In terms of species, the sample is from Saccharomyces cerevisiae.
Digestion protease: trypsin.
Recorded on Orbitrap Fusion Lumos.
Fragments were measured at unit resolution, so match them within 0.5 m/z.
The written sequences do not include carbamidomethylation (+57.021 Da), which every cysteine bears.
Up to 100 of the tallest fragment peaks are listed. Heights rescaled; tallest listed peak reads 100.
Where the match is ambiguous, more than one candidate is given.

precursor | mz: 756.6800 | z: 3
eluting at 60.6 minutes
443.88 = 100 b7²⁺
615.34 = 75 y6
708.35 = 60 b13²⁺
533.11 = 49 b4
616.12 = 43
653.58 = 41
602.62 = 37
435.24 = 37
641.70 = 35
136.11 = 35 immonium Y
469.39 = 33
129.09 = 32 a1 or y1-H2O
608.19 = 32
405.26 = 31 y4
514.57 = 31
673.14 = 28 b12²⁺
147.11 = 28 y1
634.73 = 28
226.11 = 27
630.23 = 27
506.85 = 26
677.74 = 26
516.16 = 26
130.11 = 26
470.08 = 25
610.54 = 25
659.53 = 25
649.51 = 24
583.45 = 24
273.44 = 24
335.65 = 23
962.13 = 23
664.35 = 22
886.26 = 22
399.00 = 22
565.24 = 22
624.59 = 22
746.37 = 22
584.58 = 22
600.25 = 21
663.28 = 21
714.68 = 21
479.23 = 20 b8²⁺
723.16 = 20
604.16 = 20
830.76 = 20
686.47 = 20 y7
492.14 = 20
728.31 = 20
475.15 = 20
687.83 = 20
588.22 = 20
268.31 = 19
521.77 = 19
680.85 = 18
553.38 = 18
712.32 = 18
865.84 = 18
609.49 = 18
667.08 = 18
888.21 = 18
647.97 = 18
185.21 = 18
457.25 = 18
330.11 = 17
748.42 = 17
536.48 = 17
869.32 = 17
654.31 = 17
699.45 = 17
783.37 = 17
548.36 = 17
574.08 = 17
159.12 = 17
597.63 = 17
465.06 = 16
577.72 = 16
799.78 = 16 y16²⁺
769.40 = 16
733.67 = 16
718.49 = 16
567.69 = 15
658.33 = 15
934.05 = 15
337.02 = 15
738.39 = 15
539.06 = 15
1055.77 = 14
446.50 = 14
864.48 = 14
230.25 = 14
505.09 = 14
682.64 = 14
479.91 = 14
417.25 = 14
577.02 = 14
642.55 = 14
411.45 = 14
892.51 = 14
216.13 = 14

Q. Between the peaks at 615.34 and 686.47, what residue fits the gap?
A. It works out to 71.13, which fits alanine (A) (residue mass 71.04).

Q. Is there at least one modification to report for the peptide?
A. Yes, it has phosphorylation on S14.

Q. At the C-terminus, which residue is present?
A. Lysine, K.

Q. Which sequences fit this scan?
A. RNVYHTDAASDNAS(+79.97)APLGSNK - 95%